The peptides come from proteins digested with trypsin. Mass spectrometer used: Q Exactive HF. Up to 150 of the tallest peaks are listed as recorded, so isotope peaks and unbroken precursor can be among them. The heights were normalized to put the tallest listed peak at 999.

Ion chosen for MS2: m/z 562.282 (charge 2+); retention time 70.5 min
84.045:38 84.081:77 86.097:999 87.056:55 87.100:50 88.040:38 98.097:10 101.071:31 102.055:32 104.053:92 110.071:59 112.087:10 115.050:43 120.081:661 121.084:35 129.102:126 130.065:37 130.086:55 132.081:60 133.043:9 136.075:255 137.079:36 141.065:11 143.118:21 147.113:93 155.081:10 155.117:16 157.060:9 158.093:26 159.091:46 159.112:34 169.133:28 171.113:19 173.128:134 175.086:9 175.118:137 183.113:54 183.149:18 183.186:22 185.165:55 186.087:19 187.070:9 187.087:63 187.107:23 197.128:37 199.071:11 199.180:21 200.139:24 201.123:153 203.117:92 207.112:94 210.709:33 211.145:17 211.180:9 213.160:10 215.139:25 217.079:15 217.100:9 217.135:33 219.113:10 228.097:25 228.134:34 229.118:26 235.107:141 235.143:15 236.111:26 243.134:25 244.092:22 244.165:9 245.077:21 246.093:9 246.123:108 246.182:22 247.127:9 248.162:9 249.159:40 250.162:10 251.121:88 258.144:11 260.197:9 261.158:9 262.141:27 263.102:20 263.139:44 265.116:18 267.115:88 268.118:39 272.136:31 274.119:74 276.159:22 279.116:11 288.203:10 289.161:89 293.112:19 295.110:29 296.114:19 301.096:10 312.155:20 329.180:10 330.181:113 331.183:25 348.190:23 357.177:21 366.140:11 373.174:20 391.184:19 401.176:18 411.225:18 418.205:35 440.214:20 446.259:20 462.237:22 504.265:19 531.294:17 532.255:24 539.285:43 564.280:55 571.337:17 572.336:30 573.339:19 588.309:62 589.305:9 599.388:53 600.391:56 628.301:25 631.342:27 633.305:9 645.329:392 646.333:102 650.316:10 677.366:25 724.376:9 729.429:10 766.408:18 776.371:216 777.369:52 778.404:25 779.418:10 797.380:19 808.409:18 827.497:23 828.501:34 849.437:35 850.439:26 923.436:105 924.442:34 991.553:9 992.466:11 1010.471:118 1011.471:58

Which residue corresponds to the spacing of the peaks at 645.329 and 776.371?
With a residue mass of 131.040, methionine (M) matches the gap of 131.042.

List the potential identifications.
1. ISFMGGIENR, 99%

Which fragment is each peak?
175.12	y1
289.16	y2
418.21	y3
531.29	y4
588.31	y5
645.33	y6
776.37	y7
923.44	y8
1010.47	y9
201.12	b2
348.19	b3
158.09	y1-NH3
272.14	y2-NH3
401.18	y3-NH3
628.30	y6-NH3
992.47	y9-H2O
183.11	b2-H2O
330.18	b3-H2O
173.13	a2
115.05	internal-GG
143.12	internal-GI-CO
171.11	internal-GI
207.11	internal-SF-CO
215.14	internal-IE-CO
228.13	internal-GGI
235.11	internal-SF
243.13	internal-IE
244.09	internal-EN
251.12	internal-FM-CO
279.12	internal-FM
357.18	internal-IEN
84.05	E-H2O immonium
86.10	L/I immonium
87.06	N immonium
102.06	E immonium
104.05	M immonium
112.09	R-NH3 immonium
120.08	F immonium
87.10	L/I immonium iso1
121.08	F immonium iso1
236.11	internal-SF iso1
331.18	b3-H2O iso1
646.33	y6 iso1
777.37	y7 iso1
924.44	y8 iso1
1011.47	y9 iso1

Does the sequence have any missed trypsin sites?
The peptide contains none.

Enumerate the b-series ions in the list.
b2 and b3.

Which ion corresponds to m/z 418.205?
Assignment for m/z 418.205: y3, i.e. the last 3 residues (ENR), charge 1+.